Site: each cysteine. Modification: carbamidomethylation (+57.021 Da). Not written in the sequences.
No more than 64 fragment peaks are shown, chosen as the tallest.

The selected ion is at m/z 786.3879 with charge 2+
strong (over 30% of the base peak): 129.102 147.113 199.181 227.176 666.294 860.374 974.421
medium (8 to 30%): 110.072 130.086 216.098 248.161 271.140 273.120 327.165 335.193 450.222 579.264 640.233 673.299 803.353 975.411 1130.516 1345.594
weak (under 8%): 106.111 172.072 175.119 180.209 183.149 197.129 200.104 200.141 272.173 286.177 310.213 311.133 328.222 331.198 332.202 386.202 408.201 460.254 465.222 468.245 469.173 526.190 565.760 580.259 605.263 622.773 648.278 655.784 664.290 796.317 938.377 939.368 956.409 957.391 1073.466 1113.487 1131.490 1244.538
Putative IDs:
1. LLTNGVNGHSEDSTK: secure
Chemical formula: C64H106N20O26
Error: +1.6 ppm
Bonds covered: 13 of 14
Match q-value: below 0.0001
Protein: Hydroxymethylglutaryl-CoA synthase (NCU03922, Q1K5Z3)
Explained peaks:
147.113	y1
248.161	y2
335.193	y3
450.222	y4
579.264	y5
666.294	y6
803.353	y7
860.374	y8
974.421	y9
1073.466	y10
1130.516	y11
565.760	y11 2+
1244.538	y12
622.773	y12 2+
1345.594	y13
673.299	y13 2+
227.176	b2
328.222	b3
129.102	y1-H2O
130.086	y1-NH3
648.278	y6-H2O
956.409	y9-H2O
957.391	y9-NH3
1113.487	y11-NH3
664.290	y13-H2O 2+
310.213	b3-H2O
199.181	a2
172.072	int NG
216.098	int TN
271.140	int NGV
273.120	int TNG
386.202	int LTNG
408.201	int VNGH
110.072	imm. H

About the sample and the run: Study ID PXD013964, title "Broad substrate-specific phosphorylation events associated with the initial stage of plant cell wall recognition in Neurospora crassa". This one is from Neurospora crassa. The sample: strain: FGSC 2489; genotype: wild type; medium: Vogel's salts, pre-grown on 2% sucrose; treatment: D-galacturonic acid + L-rhamnose; dose: 1 mM each; time: 2 minute. The peptides come from proteins digested with trypsin. Recorded on Q Exactive.